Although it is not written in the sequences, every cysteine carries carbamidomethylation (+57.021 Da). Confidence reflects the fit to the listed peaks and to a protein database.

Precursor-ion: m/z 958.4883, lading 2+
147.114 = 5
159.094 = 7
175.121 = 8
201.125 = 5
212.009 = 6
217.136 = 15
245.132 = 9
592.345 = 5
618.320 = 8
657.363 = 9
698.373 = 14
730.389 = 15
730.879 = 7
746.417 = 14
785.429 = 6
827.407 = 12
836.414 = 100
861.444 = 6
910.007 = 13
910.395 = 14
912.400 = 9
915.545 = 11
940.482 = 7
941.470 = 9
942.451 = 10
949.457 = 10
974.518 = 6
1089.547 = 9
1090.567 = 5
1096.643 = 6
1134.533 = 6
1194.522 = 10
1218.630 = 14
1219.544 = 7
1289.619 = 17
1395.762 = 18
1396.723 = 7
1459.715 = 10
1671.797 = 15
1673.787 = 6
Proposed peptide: PFPDGLAEDIDKGEVSAR, confident, 99%
Modified residues: none
Chemical formula: C83H130N22O30
Error: +15.5 ppm
Explained intensity: 51%
Backbone bonds with an ion: 9 of 17
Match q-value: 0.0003
Protein's organism: Homo sapiens
Measured neutral mass: 1914.962 Da
Residues the ladder does not order: P1-F2, P3-D4, G5-L6, A7-E8, G13-A17
Fragment ions: 836.41: y16++, 1289.62: y12, 217.14: a2, 1671.80: y16, 746.42: y7, 827.41: b8, 1459.72: y14, 949.46: p-H2O++, 1089.55: y10, 245.13: b2, 175.12: y1, 618.32: y6, 861.44: y8, 974.52: y9

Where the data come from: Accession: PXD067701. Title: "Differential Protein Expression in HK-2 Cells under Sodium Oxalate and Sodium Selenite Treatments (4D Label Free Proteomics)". Sample: Homo sapiens. Digestion of the proteins employed trypsin. Acquired on Q Exactive with HCD.